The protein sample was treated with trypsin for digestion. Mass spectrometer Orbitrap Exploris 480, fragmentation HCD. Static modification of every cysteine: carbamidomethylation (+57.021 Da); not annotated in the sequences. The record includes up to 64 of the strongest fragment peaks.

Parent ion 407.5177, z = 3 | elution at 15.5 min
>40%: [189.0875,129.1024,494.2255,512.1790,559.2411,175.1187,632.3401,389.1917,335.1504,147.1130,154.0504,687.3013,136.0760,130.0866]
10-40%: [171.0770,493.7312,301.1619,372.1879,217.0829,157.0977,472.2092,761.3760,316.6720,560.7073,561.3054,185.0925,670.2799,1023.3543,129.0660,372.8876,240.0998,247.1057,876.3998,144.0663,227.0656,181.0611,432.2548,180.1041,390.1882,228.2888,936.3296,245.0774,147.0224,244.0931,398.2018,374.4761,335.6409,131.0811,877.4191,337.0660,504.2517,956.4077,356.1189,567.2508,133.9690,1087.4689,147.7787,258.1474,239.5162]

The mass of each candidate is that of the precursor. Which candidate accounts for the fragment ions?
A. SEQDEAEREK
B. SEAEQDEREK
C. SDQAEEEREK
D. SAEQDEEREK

Selected: A, SEQDEAEREK.

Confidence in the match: confident, 99%
Matched peaks: 129.10 is y1-H2O, 130.09 is y1-NH3, 147.11 is y1, 189.09 is a2, 217.08 is b2, 258.15 is y2-H2O, 316.67 is y5++, 372.19 is y6-H2O++, 432.25 is y3, 493.73 is y8-H2O++, 494.23 is y8-NH3++, 561.31 is y4, 567.25 is y9++, 632.34 is y5, 761.38 is y6, 876.40 is y7